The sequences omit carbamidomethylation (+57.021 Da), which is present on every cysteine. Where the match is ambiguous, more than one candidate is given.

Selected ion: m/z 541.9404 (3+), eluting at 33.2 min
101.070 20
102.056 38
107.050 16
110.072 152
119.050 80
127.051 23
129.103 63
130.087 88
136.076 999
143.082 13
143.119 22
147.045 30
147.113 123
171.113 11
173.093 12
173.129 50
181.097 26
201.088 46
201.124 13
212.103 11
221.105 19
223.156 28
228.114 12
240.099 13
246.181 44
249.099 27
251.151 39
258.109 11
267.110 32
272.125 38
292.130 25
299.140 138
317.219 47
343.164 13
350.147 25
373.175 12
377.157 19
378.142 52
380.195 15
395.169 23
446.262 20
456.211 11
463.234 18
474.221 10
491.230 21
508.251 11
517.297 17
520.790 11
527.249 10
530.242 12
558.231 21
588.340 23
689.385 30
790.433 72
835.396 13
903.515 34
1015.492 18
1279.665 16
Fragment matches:
- y1, 147.113
- y2, 246.181
- y3, 317.219
- y4, 446.262
- y5, 517.297
- y6, 588.340
- y7, 689.385
- y8, 790.433
- y9, 903.515
- y10++, 520.790
- y1-H2O, 129.103
- y1-NH3, 130.087
- y12-H2O, 1279.665
- a2, 299.140
- internal AA, 143.082
- internal AV-CO, 143.119
- internal AV, 171.113
- internal TA, 173.093
- internal AE, 201.088
- internal HL-CO, 223.156
- internal QE-H2O, 240.099
- internal EH-H2O, 249.099
- internal HL, 251.151
- internal QE, 258.109
- internal EH, 267.110
- internal AAE, 272.125
- internal YQ, 292.130
- internal AAEA, 343.164
- internal TAAE, 373.175
- internal QEH-H2O, 377.157
- internal EHL, 380.195
- internal QEH, 395.169
- internal QEHL, 508.251
- internal YQEH, 558.231
- imm(Q), 101.070
- imm(E), 102.056
- imm(H), 110.072
- imm(Y), 136.076
Best candidate: YYQEHLTTAAEAVK
P(correct): 99%
Lower-ranked matches: none close
Calculated monoisotopic mass: 1622.7940 Da
Precursor mass error: +3.3 ppm
Matched intensity: 83%
Bond coverage: 10 of 13

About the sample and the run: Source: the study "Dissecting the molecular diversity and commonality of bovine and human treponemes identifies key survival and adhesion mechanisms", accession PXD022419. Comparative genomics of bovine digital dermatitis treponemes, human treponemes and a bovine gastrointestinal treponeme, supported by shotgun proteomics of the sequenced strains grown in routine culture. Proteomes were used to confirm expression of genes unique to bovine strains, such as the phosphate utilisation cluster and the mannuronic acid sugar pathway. Recorded for this sample: material: cell pellet. The peptides result from digestion with trypsin. The measurements were made on Q Exactive.